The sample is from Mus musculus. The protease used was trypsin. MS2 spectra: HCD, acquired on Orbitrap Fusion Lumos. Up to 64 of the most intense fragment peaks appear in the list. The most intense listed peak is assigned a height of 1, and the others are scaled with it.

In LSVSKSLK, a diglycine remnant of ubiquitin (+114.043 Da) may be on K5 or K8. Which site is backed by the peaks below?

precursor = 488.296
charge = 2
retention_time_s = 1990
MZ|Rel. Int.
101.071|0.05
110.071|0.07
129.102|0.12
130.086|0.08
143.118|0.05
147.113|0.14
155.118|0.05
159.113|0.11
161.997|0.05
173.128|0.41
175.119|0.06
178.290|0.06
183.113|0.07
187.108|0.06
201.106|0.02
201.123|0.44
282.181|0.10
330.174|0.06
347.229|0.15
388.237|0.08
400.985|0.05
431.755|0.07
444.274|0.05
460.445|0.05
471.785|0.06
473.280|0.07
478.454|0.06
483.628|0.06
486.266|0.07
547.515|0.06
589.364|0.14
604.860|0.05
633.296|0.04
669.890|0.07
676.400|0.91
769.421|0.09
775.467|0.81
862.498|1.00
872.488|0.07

K5, not K8, is consistent with y(1) at 147.113 and y(3) at 347.229. It is on K5, making the peptide LSVSK[+114.0429]SLK.

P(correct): 0.99
Peak assignments:
| m/z | ion |
|---|---|
| 862.498 | y(7) |
| 676.400 | y(5) |
| 775.467 | y(6) |
| 201.123 | b(2) |
| 173.128 | a(2) |
| 347.229 | y(3) |
| 589.364 | y(4) |
| 147.113 | y(1) |
| 129.102 | y(1)-H2O |
| 159.113 | internal-SV-CO |
| 282.181 | b(3)-H2O |
| 388.237 | y(6)++ |
| 130.086 | y(1)-NH3 |
| 183.113 | b(2)-H2O |
| 431.755 | y(7)++ |
| 187.108 | internal-SV |